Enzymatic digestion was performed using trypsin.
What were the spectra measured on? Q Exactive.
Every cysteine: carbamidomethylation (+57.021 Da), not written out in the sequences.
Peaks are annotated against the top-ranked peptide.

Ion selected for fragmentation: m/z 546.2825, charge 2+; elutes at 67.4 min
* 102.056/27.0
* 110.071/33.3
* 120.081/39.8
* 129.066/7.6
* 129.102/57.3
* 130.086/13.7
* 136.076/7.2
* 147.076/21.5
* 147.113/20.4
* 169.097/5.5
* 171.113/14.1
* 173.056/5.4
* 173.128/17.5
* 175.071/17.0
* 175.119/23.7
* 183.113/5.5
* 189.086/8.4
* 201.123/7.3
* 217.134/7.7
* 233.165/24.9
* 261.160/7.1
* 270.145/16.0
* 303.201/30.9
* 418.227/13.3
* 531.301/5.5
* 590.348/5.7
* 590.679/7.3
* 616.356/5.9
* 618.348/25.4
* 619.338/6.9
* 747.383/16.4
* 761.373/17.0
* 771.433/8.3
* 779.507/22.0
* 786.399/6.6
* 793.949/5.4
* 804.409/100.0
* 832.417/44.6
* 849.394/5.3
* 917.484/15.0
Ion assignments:
- 147.113: y1 +K
- 303.201: y3 +GV
- 418.227: y4 +D
- 618.348: y6 +SL
- 747.383: y7 +E
- 804.409: y8 +G
- 917.484: y9 +L
- 175.071: b2 +SS
- 129.102: y1-H2O
- 130.086: y1-NH3
- 786.399: y8-H2O
- 270.145: b3-H2O
- 147.076: a2
- 171.113: internal LG
- 173.056: internal DG
- 173.128: internal SL-CO
- 183.113: internal SL-H2O
- 201.123: internal SL
- 102.056: immonium E
Proposed sequence: SSLGESLDGVK
How sure: 0.99
Elemental formula: C45H78N12O19
Theoretical neutral mass: 1090.5506 Da
Precursor error: -0.2 ppm
Backbone bonds with an ion: 7 of 10
Precursor neutral mass: 1090.550 Da
Stretches of unproven order: S6-L7, G9-V10